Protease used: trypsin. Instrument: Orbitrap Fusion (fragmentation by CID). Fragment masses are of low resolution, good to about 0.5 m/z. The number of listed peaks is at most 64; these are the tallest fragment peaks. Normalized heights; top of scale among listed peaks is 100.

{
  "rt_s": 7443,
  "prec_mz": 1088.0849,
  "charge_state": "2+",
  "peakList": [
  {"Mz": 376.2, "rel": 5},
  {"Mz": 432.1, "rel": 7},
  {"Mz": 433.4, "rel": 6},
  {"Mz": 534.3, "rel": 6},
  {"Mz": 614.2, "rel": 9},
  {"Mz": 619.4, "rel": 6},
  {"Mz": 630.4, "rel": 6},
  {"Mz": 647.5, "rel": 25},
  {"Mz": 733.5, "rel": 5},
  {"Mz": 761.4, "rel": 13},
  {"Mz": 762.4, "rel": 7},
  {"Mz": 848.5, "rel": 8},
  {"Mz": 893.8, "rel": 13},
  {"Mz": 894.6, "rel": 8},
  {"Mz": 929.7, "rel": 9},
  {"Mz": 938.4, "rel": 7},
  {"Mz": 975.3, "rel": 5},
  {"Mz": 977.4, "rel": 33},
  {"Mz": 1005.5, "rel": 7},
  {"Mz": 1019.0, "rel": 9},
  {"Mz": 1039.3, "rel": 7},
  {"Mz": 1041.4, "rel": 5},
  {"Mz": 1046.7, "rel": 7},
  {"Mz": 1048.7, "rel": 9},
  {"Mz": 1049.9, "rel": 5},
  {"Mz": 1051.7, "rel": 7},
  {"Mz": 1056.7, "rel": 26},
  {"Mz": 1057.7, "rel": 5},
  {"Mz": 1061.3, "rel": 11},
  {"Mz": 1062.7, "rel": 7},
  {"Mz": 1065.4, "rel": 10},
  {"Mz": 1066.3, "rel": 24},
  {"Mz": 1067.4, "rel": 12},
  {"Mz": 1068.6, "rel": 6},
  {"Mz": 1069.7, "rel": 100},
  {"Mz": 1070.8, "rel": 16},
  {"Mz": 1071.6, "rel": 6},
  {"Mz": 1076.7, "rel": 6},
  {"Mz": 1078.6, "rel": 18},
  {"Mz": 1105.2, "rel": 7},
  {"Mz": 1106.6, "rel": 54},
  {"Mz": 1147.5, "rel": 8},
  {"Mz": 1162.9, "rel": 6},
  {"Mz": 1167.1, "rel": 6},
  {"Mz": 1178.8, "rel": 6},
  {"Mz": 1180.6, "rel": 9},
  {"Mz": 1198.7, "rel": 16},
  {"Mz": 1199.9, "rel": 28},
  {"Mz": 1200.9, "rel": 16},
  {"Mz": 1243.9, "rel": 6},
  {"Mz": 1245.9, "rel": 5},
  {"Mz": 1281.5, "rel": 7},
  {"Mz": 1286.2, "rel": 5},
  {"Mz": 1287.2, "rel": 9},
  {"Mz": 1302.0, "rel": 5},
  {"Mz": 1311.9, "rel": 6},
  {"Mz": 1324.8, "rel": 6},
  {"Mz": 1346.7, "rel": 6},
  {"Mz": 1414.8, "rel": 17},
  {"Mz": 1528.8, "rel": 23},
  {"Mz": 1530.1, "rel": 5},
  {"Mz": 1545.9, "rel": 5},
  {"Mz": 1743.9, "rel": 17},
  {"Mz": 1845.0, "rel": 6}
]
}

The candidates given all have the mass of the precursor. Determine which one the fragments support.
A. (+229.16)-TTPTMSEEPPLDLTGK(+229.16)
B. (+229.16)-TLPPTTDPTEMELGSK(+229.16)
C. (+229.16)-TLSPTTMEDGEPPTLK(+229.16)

A
b and y ion matches: 17 for A, 4 for B and 2 for C.

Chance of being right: 0.99
Interpreted peaks: 376.2 y1 | 432.1 b2 | 433.4 y2 | 534.3 y3 | 630.4 b4 | 647.5 y4 | 733.5 a5 | 761.4 b5 | 848.5 b6 | 977.4 b7 | 1051.7 y8-H2O | 1069.7 y8 | 1070.8 y8 iso1 | 1106.6 b8 | 1180.6 y9-H2O | 1198.7 y9 | 1414.8 y11 | 1528.8 b12 | 1545.9 y12 | 1743.9 y14 | 1845.0 y15